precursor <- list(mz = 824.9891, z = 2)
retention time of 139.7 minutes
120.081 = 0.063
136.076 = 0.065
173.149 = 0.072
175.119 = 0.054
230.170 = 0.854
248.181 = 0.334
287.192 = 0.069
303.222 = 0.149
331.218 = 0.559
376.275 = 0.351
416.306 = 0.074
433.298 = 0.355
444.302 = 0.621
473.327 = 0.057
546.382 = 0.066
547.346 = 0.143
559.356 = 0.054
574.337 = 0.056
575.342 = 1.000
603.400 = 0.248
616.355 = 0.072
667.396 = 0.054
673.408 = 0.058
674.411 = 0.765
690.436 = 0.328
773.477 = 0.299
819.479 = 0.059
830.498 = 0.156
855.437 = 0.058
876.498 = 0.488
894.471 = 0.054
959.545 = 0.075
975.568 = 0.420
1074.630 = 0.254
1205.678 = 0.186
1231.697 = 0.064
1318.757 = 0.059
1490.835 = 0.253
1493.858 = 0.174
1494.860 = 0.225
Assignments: 376.28 y1 +K[TMT6plex], 433.30 y2 +G, 546.38 y3 +L, 603.40 y4 +G, 690.44 y5 +S, 819.48 y6 +E, 876.50 y7 +G, 975.57 y8 +V, 1074.63 y9 +V, 1205.68 y10 +M, 1318.76 y11 +L, 331.22 b1 +[TMT6plex]-T, 444.30 b2 +L, 575.34 b3 +M, 674.41 b4 +V, 773.48 b5 +V, 830.50 b6 +G, 959.55 b7 +E, 673.41 y5-NH3, 303.22 a1, 416.31 a2, 547.35 a3, 230.17 cleaved tag
Putative IDs:
  [TMT6plex]-TLMVVGESGLGK[TMT6plex]: 99%
Modifications: a TMT 6/10/11-plex tag on the N-terminus and a TMT 6/10/11-plex tag on K12 | Theoretical neutral mass: 1647.9635 Da | Mass error: +0.1 ppm | Bonds covered: 11 of 11 | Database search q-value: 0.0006

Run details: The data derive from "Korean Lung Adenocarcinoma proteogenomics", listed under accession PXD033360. Species: Homo sapiens. The sample: material: lung tissue; clinical group: never-smoker lung adenocarcinoma without EGFR or ALK alteration; extract: tryptic peptides, high-pH reversed-phase fraction, global proteome; fraction: 12. The digesting enzyme was trypsin. Mass spectrometer Q Exactive, fragmentation HCD.